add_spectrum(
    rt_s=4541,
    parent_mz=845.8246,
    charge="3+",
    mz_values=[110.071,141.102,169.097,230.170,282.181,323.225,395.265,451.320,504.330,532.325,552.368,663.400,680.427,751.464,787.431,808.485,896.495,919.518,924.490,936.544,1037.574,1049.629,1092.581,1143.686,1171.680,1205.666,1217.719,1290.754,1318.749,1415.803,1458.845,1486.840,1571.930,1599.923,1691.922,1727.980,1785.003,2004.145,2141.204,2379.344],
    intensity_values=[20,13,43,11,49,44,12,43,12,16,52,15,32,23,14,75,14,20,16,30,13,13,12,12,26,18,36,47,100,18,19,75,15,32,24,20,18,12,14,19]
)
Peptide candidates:
1) [TMTpro]-PALLHSTFFPALQGAQTK[TMTpro]	0.99
PTMs: a TMTpro tag on the N-terminus and a TMTpro tag on K18
Formula: C106[13C]14H189N25[15N]4O30
Error: +0.5 ppm
Bonds covered: 10 of 17
Protein match: Tryptophan--tRNA ligase, cytoplasmic (Wars1, Q6P7B0)
Position in protein: 336-353
Peaks accounted for: 110.07: Imm-H, 141.10: int PA-CO, 169.10: int PA, 282.18: int PAL, 451.32: y_1, 552.37: y_2, 663.40: y_3-NH3, 680.43: y_3, 751.46: y_4, 808.49: y_5, 919.52: y_6-NH3, 936.54: y_6, 1049.63: y_7, 1143.69: a_8, 1171.68: b_8, 1217.72: y_9, 1290.75: a_9, 1318.75: b_9, 1415.80: b_10, 1458.85: a_11, 1486.84: b_11, 1571.93: a_12, 1599.92: b_12, 1727.98: b_13, 1785.00: b_14

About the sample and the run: Sample: Rattus norvegicus. Experimental condition: material: hippocampus; time: young adult (8 weeks old at start); tmt mix: ethanol gavage and water gavage rats; fraction: 4. Peptides were generated by digestion with trypsin. Instrument | Q Exactive HF.